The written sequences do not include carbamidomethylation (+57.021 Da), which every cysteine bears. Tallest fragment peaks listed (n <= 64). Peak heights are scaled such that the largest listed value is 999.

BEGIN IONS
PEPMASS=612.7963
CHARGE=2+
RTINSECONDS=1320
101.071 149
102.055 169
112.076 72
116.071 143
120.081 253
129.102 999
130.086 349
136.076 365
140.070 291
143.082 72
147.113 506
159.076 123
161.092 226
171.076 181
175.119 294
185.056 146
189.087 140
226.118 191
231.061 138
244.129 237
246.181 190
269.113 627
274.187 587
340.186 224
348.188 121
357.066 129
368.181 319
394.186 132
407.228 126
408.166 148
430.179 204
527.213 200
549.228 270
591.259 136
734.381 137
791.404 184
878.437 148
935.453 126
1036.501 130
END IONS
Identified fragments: y1 = 175.119, y2 = 274.187, y6 = 734.381, y7 = 791.404, y8 = 878.437, y9 = 935.453, y10 = 1036.501, b2 = 189.087, b2-H2O = 171.076, a2 = 161.092, F immonium = 120.081
Best hit: TSTGSGPFTDVR, very strong
Modified residues: none; Precursor error: -0.1 ppm; Explained intensity: 26%; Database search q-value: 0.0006; Protein match: Fibronectin (FN1, Q28377); Location: 279-290; Neutral mass: 1223.578 Da

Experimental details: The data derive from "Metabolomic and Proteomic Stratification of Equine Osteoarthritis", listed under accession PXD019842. Species sampled: Equus caballus. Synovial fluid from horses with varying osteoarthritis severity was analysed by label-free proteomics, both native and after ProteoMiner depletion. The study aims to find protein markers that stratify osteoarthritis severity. Sample conditions: material: synovial fluid; extract: ProteoMiner depleted. Peptides were generated by digestion with trypsin. Tandem mass spectra were obtained on Q Exactive.